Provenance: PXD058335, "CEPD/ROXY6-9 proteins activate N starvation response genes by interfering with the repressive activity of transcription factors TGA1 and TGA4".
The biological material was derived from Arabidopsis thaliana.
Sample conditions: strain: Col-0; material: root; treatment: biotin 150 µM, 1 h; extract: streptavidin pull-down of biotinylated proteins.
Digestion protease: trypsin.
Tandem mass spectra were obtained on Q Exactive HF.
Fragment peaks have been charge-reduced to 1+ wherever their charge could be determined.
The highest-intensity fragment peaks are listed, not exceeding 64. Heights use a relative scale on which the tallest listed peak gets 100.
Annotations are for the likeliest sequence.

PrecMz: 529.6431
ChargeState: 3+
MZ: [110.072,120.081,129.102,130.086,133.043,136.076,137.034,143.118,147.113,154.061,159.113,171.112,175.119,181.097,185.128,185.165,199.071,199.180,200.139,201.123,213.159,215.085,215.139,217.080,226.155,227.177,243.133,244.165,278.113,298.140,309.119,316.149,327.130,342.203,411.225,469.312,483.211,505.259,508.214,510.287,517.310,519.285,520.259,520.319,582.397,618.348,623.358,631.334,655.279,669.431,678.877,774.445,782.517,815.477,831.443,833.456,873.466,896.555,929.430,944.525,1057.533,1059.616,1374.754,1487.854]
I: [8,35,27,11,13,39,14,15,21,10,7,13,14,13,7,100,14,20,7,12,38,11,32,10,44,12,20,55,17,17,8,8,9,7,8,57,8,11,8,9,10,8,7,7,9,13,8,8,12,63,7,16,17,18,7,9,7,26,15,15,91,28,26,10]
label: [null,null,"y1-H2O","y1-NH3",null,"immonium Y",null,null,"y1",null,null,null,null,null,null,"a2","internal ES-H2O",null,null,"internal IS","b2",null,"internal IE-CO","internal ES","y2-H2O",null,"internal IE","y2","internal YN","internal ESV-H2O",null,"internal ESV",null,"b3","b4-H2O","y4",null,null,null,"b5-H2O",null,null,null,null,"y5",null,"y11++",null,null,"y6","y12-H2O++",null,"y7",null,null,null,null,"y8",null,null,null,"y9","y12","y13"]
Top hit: VIESVYNISLPKPK - 99%
PTMs: none
Error: -0.3 ppm
Matched intensity: 60%
Bond coverage: 11 of 13
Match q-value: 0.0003
Precursor neutral mass: 1585.907 Da